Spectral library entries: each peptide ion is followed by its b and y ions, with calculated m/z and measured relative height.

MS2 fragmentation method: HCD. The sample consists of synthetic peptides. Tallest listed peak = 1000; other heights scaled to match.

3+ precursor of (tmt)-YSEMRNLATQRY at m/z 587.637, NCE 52
BEGIN PEAKS
mass:609.308 y:1000 id:b3
mass:480.266 y:700 id:b2
mass:393.234 y:590 id:b1
mass:740.349 y:250 id:b4
mass:448.729 y:230 id:b5++
mass:505.750 y:190 id:b6++
mass:638.326 y:150 id:y5
mass:338.182 y:130 id:y2
mass:712.364 y:130 id:b10++
mass:182.081 y:120 id:y1
mass:562.292 y:90 id:b7++
mass:567.289 y:90 id:y4
mass:466.241 y:80 id:y3
mass:865.453 y:70 id:y7
mass:751.410 y:60 id:y6
END PEAKS

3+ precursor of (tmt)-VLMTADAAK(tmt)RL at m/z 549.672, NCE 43
BEGIN PEAKS
mass:394.271 y:1000 id:y5++
mass:442.323 y:570 id:b2
mass:329.239 y:530 id:b1
mass:573.363 y:390 id:b3
mass:860.475 y:390 id:b6
mass:745.448 y:340 id:b5
mass:659.889 y:280 id:y10++
mass:603.347 y:220 id:y9++
mass:674.411 y:180 id:b4
mass:1074.647 y:110 id:y8
mass:787.535 y:100 id:y5
mass:288.203 y:80 id:y2
mass:537.827 y:80 id:y8++
mass:1205.687 y:80 id:y9
mass:132.102 y:70 id:y1
mass:451.785 y:70 id:y6++
mass:680.407 y:60 id:b9++
mass:902.562 y:50 id:y6
mass:931.512 y:50 id:b7
mass:973.599 y:40 id:y7
mass:1318.771 y:40 id:y10
mass:487.303 y:20 id:y7++
mass:716.498 y:20 id:y4
mass:1002.549 y:20 id:b8
END PEAKS

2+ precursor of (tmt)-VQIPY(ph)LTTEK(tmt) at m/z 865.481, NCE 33
BEGIN PEAKS
mass:570.381 y:1000 id:b3
mass:457.297 y:990 id:b2
mass:1160.580 y:810 id:y7
mass:329.239 y:430 id:b1
mass:376.276 y:270 id:y1
mass:1273.664 y:160 id:y8
mass:580.794 y:140 id:y7++
mass:505.318 y:120 id:y2
mass:606.366 y:110 id:y3
mass:707.414 y:110 id:y4
mass:820.498 y:60 id:y5
mass:910.464 y:30 id:b5
mass:1023.548 y:30 id:b6
mass:1354.686 y:30 id:b9
mass:667.434 y:10 id:b4
mass:1401.723 y:10 id:y9
END PEAKS

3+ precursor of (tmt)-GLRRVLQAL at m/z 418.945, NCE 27
BEGIN PEAKS
mass:132.102 y:1000 id:y1
mass:462.819 y:667 id:b6++
mass:203.139 y:333 id:y2
mass:526.848 y:333 id:b7++
END PEAKS